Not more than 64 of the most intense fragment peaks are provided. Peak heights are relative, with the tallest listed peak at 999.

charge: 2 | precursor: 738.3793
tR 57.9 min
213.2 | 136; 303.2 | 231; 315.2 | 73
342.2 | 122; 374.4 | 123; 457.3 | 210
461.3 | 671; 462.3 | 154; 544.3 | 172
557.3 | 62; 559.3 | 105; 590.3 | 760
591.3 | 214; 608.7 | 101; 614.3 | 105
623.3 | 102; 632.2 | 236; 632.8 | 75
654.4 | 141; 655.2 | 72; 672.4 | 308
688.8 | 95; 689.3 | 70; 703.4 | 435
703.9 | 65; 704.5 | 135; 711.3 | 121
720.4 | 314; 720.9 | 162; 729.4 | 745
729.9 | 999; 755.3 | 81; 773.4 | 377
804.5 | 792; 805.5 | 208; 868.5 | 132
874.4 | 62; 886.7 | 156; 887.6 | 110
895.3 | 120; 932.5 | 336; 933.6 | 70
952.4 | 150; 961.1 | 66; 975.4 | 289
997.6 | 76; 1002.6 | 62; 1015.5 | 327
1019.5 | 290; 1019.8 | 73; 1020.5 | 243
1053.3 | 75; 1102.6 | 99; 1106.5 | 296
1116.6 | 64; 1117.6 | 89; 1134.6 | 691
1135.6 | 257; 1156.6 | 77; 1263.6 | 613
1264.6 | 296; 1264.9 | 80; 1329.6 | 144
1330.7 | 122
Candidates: {"VLEDSQTLESAGVK": "99%"}
Theoretical neutral mass: 1474.7515 Da
Error: -5.0 ppm
Intensity explained: 71%
Cleavages seen: 12 of 13
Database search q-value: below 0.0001
Taxon: Prymnesium parvum
Stretches of unproven order: G12-V13
Annotated peaks: {"y3+": 303.2, "y4+": 374.4, "y5+": 461.3, "y6+": 590.3, "y7+": 703.4, "y8+": 804.5, "y9+": 932.5, "y10+": 1019.5, "y11+": 1134.6, "y12+": 1263.6, "y12++": 632.2, "y13++": 688.8, "b2+": 213.2, "b3+": 342.2, "b4+": 457.3, "b5+": 544.3, "b6+": 672.4, "b7+": 773.4, "b9+": 1015.5, "b10+": 1102.6, "b13+": 1329.6, "y10-NH3+": 1002.6, "y11-H2O+": 1116.6, "y11-NH3+": 1117.6, "y12-H2O++": 623.3, "b6-H2O+": 654.4, "b7-H2O+": 755.3, "b8-H2O+": 868.5, "b9-H2O+": 997.6, "b11-NH3+": 1156.6, "precursor-H2O++": 729.4, "y5+ iso1": 462.3, "y6+ iso1": 591.3, "y8+ iso1": 805.5, "y9+ iso1": 933.6, "y11+ iso1": 1135.6, "y12+ iso1": 1264.6, "b13+ iso1": 1330.7}

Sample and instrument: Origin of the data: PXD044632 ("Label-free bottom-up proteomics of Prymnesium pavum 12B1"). Source organism: Prymnesium parvum. Sample details: strain: 12B1; material: lyophilized cell pellet; extract: tryptic peptides (urea/SDS lysate). The digest was prepared with trypsin. Acquired on Orbitrap Fusion with CID. MS2 resolution: low (0.5 m/z tolerance).